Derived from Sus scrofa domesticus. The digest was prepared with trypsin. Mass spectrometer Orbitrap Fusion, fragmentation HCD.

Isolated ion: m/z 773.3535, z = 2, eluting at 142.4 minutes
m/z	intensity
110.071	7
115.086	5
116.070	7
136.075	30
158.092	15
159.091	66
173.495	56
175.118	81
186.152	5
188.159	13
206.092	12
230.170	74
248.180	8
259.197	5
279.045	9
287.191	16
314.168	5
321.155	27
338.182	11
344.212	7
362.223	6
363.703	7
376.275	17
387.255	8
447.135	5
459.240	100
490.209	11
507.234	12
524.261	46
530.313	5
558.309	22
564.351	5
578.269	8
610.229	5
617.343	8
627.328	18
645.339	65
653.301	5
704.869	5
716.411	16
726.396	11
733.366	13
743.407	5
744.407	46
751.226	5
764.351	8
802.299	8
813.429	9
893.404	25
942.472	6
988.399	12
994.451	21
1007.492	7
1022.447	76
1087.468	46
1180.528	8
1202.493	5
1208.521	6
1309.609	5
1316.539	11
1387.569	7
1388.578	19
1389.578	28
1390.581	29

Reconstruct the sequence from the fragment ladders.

For precursor m/z 773.3535 and charge 2+: neutral mass 1544.692 Da.

Here is the y series, read from the C-terminus and starting from water plus a proton (19.018):
y1 175.118: +156.100 = R
y2 338.182: +163.064 = Y
y3 524.261: +186.079 = W
y4 653.301: +129.040 = E
y 1087.468: +434.167 = a gap, not read here
y 1202.493: +115.025 = D
The whole peptide (MH+) lies 343.21 above the last y ion, matching perhaps N, or G + G, after taking off the terminal +229.16

With a proton (1.007) as the starting point, the b ladder from the N-terminus reads:
b1 287.191: +286.184 = G with the terminal +229.16
b2 344.212: +57.021 = G
b3 459.240: +115.028 = D
b 893.404: +434.164 = a gap, not read here
b 1022.447: +129.043 = E
b 1208.521: +186.074 = W
Last b ion to MH+ minus water: 319.17 = a gap that could be R + Y

These steps get as far as (tmt)-GGD(434.164 Da)EWYR, leaving the gaps open.

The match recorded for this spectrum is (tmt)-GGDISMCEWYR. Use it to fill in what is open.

- ISMC: calculated 434.166, observed 434.164
Calculated mass 1544.695 Da; observed 1544.692 Da.

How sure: near certain, 99%
Peak assignments: 459.240 b3+, 175.118 y1+, 1022.447 b8+, 230.170 tag ion, 159.091 imm. W, 1087.468 y8+, 524.261 y3+, 136.075 imm. Y, 321.155 y2-NH3+, 893.404 b7+, 994.451 a8+, 287.191 b1+, 158.092 y1-NH3+, 507.234 y3-NH3+, 338.182 y2+, 1180.528 a9+, 764.351 precursor-H2O++, 344.212 b2+, 1208.521 b9+, 259.197 a1+, 653.301 y4+, 1202.493 y9+